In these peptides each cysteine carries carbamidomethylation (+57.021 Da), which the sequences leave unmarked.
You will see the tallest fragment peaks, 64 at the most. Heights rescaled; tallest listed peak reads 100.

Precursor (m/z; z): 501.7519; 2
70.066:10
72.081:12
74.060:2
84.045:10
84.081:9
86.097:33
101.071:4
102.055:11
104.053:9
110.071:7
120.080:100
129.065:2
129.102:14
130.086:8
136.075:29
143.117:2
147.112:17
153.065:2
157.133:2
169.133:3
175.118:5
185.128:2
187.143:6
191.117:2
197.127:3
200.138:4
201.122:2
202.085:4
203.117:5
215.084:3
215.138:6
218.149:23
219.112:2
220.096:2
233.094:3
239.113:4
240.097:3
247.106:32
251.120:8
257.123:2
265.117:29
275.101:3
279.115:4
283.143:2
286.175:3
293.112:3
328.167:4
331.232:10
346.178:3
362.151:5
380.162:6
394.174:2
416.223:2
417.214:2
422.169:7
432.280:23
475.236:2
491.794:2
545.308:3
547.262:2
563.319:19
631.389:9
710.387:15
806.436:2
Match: EYFMTLAK
Confidence in the match: 99%
Other contenders: none
Modified residues: none
Formula: C47H71N9O13S
Calculated mass: 1001.4892 Da
Precursor error: +0.0 ppm
Observed mass: 1001.489 Da
Order not shown by the fragments: E1-Y2
Peak assignments:
immonium F	120.080
immonium L/I	86.097
a2	265.117
immonium Y	136.075
y2	218.149
y4	432.280
y5	563.319
y1	147.112
y6	710.387
y1-H2O	129.102
a1	102.055
y3	331.232
immonium E-H2O	84.045
immonium M	104.053
immonium K-NH3	84.081
FM-CO internal	251.120
y1-NH3	130.086
b3-H2O	422.169
TL-CO internal	187.143
TL internal	215.138
FMT internal	380.162
FMT-H2O internal	362.151
MTL-H2O internal	328.167
y2-H2O	200.138
FM internal	279.115
b2-H2O	275.101
MT internal	233.094
b2	293.112
MT-H2O internal	215.084
TLA internal	286.175
TL-H2O internal	197.127
MTL internal	346.178
y5-H2O	545.308
immonium T	74.060
LA-CO internal	157.133
MTLA internal	417.214
y2-NH3	201.122
LA internal	185.128

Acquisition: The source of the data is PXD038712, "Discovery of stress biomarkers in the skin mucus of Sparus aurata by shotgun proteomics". Taxon: Sparus aurata. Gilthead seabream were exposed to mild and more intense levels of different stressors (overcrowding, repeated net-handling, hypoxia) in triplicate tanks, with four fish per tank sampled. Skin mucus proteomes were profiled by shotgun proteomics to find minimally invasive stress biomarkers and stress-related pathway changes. The sample: material: skin mucus; treatment: hypoxia. The proteins had been digested by trypsin. These spectra were measured on Q Exactive.